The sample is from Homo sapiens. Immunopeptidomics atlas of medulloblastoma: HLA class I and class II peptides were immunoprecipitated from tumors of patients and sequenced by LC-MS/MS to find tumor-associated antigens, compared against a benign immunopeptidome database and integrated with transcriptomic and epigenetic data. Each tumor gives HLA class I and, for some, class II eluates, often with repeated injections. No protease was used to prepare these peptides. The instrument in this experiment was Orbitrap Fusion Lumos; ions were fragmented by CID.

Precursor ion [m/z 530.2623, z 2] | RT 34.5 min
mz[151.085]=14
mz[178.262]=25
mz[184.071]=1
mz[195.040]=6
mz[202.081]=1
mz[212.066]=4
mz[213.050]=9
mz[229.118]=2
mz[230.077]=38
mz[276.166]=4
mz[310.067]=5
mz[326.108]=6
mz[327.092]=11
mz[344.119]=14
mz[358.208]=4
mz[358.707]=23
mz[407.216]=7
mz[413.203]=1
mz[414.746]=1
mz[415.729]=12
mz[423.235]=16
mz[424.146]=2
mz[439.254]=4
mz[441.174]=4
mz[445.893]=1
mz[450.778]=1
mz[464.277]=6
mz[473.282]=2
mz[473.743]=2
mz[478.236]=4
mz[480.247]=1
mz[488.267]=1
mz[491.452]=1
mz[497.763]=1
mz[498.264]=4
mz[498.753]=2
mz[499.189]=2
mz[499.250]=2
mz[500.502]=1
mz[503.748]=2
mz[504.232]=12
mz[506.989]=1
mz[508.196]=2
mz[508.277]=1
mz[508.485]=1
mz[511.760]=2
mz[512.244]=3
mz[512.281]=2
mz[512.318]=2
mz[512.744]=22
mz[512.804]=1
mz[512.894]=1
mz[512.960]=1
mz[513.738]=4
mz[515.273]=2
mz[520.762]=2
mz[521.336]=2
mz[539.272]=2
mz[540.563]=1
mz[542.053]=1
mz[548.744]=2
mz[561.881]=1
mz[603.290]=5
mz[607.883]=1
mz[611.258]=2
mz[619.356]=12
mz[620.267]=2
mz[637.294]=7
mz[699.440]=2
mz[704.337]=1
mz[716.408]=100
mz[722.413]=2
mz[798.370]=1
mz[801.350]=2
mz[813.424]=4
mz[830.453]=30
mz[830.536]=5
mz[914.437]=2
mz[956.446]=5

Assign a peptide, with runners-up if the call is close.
{"NDNPPVFTR": "99%"}

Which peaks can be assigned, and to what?
716.408,y6
230.077,b2
830.453,y7
358.707,y6^2
423.235,y3
344.119,b3
619.356,y5
415.729,y7^2
327.092,b3-NH3
213.050,b2-NH3
637.294,b6
407.216,y7-NH3^2
326.108,b3-H2O
212.066,b2-H2O
441.174,b4
813.424,y7-NH3
276.166,y2
424.146,b4-NH3
620.267,b6-NH3
202.081,a2

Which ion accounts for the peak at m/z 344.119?
The peak at m/z 344.119 is b3: the first 3 residues (NDN), charge 1+.

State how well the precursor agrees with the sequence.
The computed m/z is 530.2645; the error is therefore -4.2 ppm.